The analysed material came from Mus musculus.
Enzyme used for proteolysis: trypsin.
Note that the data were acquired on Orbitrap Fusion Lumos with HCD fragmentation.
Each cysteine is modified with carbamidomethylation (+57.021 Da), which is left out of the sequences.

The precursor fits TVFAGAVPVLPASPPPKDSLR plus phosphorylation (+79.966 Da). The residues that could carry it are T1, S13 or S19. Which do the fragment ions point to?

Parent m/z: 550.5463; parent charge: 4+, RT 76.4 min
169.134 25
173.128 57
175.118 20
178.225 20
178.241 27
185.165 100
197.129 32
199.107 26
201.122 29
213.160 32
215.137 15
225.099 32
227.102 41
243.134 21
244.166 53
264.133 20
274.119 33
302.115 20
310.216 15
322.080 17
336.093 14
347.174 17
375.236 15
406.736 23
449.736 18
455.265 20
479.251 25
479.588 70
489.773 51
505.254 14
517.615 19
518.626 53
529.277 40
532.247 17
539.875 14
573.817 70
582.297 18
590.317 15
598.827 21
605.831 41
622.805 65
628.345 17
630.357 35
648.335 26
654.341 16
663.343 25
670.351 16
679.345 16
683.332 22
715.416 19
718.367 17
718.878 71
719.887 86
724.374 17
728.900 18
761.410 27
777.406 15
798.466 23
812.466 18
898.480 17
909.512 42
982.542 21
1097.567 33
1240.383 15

Placement on S13 fits y7++ at 406.736, y8++ at 455.265 and y8 at 909.512; placement on S19 does not. Take b2 at 201.122, y11++ at 622.805 and y12++ at 679.345: this evidence fits S13 and not T1. The modification is located at S13, i.e. TVFAGAVPVLPAS(+79.97)PPPKDSLR.

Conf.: 99%
Fragment ions: a2 = 173.128 | y1 = 175.118 | b2 = 201.122 | internal PAS(+79.97) = 336.093 | internal FAGA = 347.174 | y3 = 375.236 | y7++ = 406.736 | y8++ = 455.265 | y9-H3PO4++ = 489.773 | b6-H2O = 529.277 | y11-H3PO4++ = 573.817 | y11++ = 622.805 | b7-H2O = 628.345 | y12-H3PO4++ = 630.357 | y12-H2O++ = 670.351 | y12++ = 679.345 | y6 = 715.416 | y13-H2O++ = 719.887 | y14++ = 777.406 | y7 = 812.466 | y8 = 909.512